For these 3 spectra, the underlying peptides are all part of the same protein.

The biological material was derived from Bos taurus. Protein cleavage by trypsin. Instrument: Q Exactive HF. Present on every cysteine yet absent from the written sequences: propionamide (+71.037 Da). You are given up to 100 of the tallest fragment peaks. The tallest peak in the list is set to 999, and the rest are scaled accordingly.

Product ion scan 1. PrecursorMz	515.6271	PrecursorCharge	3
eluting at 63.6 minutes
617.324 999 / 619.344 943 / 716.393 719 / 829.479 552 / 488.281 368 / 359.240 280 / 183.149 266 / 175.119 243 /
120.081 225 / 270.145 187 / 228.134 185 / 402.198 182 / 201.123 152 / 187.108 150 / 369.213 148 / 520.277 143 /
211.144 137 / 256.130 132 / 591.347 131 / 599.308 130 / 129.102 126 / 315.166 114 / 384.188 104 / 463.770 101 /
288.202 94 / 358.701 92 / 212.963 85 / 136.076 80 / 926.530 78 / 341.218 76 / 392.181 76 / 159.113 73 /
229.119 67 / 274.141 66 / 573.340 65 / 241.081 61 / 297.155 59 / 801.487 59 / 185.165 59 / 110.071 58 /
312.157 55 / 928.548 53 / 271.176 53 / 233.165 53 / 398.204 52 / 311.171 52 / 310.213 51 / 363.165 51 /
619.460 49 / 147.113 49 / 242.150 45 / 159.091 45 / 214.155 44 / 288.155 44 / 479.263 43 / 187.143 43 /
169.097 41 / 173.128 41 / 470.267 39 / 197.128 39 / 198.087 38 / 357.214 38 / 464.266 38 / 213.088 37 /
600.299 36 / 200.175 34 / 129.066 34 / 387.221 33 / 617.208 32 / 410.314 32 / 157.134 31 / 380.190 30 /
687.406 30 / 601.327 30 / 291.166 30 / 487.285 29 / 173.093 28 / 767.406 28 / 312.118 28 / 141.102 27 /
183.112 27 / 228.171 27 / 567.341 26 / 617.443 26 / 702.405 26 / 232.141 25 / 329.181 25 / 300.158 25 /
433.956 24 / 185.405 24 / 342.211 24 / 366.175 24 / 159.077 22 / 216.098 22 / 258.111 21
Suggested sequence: KVEYVPLVEEALR [confident]
Annotated peaks: 136.076 -> immonium Y | 175.119 -> y(1) | 197.128 -> int. VP | 200.175 -> a(2) | 201.123 -> int. VE-28 | 211.144 -> b(2)-17 | 228.171 -> b(2) | 229.119 -> int. VE | 271.176 -> y(2)-17 | 288.202 -> y(2) | 300.158 -> y(5)-18^2 | 310.213 -> int. VPL | 342.211 -> y(3)-17 | 357.214 -> b(3) | 358.701 -> b(6)^2 | 359.240 -> y(3) | 392.181 -> int. VEY | 463.770 -> y(8)^2 | 470.267 -> y(4)-18 | 488.281 -> y(4) | 520.277 -> b(4) | 591.347 -> a(5) | 599.308 -> y(5)-18 | 600.299 -> y(5)-17 | 601.327 -> b(5)-18 | 617.324 -> y(5) | 619.344 -> b(5) | 716.393 -> b(6) | 801.487 -> a(7) | 829.479 -> b(7) | 926.530 -> y(8) | 928.548 -> b(8)

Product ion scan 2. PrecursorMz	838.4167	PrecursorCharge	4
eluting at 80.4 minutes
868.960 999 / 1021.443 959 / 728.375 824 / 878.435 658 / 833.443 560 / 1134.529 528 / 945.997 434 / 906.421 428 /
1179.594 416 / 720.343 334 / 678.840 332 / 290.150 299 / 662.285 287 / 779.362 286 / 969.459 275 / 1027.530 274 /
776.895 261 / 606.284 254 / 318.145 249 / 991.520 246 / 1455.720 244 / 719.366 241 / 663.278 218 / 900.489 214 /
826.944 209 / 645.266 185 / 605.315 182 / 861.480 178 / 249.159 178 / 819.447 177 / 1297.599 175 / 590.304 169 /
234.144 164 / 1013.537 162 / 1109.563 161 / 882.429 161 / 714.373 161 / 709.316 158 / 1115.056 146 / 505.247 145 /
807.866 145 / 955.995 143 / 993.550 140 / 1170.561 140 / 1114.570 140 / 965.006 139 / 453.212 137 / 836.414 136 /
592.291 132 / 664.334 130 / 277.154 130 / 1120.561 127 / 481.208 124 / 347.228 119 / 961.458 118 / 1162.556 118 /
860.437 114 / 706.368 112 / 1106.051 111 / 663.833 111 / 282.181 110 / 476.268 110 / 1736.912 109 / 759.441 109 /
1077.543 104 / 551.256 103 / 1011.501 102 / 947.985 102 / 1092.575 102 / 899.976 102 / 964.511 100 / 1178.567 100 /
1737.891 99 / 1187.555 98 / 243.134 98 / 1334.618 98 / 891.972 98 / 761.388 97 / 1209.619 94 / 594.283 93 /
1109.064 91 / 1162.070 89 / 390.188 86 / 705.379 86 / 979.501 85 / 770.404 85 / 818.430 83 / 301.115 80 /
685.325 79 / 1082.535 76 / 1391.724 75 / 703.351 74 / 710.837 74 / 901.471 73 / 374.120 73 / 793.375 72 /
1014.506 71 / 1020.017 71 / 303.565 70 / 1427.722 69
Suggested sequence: VLIYNRPHTDM(ox)VPLAPGYYLDWDEELSK [confident]
Annotated peaks: 234.144 -> y(2) | 243.134 -> int. EL | 282.181 -> int. PLA | 318.145 -> int. PGY | 347.228 -> y(3) | 374.120 -> int. DEE | 476.268 -> y(4) | 481.208 -> int. PGYY | 605.315 -> y(5) | 678.840 -> b(11)^2 | 709.316 -> int. PGYYLD | 719.366 -> b(12)-18^2 | 720.343 -> y(6) | 728.375 -> b(12)^2 | 759.441 -> b(6) | 776.895 -> b(13)^2 | 807.866 -> y(13)^2 | 833.443 -> b(14)^2 | 860.437 -> b(15)-17^2 | 868.960 -> b(15)^2 | 906.421 -> y(7) | 945.997 -> b(17)^2 | 993.550 -> b(8) | 1021.443 -> y(8) | 1027.530 -> b(18)^2 | 1109.064 -> b(19)^2 | 1109.563 -> b(19)^2 isotope | 1134.529 -> y(9) | 1209.619 -> b(10) | 1297.599 -> y(10) | 1455.720 -> b(12) | 1736.912 -> b(15)
Probably mixed in: YILSDNSPAPEFPLSYLTSENR/3 at m/z 838.41, with 277.154 -> b(2) | 606.284 -> y(5) | 793.375 -> b(7) | 882.429 -> y(7) | 961.458 -> b(9) | 969.459 -> y(8) | 1179.594 -> y(10) | 1187.555 -> b(11) | 1334.618 -> b(12)

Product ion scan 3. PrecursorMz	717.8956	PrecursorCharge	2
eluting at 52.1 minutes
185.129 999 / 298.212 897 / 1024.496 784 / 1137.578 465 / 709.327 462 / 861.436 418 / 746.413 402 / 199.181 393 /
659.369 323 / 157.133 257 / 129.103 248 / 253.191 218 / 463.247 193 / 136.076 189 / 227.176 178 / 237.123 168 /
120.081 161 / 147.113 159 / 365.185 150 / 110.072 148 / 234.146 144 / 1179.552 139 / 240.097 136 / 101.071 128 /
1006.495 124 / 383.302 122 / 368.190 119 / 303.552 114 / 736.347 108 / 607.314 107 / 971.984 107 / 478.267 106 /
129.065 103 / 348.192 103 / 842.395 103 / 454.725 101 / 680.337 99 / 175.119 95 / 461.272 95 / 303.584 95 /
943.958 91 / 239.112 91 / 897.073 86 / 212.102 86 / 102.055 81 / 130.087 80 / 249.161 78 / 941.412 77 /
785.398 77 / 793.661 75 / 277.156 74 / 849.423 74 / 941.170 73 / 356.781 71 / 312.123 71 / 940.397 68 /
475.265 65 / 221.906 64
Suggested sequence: IAIIYDSPVTNTK [confident]
Annotated peaks: 129.103 -> y(1)-18 | 130.087 -> y(1)-17 | 136.076 -> immonium Y | 147.113 -> y(1) | 157.133 -> a(2) | 185.129 -> b(2) | 199.181 -> int. II-28 | 227.176 -> int. II | 249.161 -> int. IY-28 | 277.156 -> int. IY | 298.212 -> b(3) | 463.247 -> y(4) | 659.369 -> y(6) | 746.413 -> y(7) | 861.436 -> y(8) | 1006.495 -> y(9)-18 | 1024.496 -> y(9) | 1137.578 -> y(10)
Probably mixed in: QQGGSELEELMSK/2 at m/z 718.34, with 234.146 -> y(2) | 365.185 -> y(3) | 478.267 -> y(4) | 607.314 -> y(5) | 1179.552 -> y(11)

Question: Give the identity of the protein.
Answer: Acyl-CoA synthetase short-chain family member 3, mitochondrial (ACSS3, A7MB45).

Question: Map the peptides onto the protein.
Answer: IAIIYDSPVTNTK (128-140), KVEYVPLVEEALR (230-242), VLIYNRPHTDMVPLAPGYYLDWDEELSK (251-278).

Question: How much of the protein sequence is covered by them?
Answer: Of the 686 residues in the protein, the peptides cover 54, or 8%.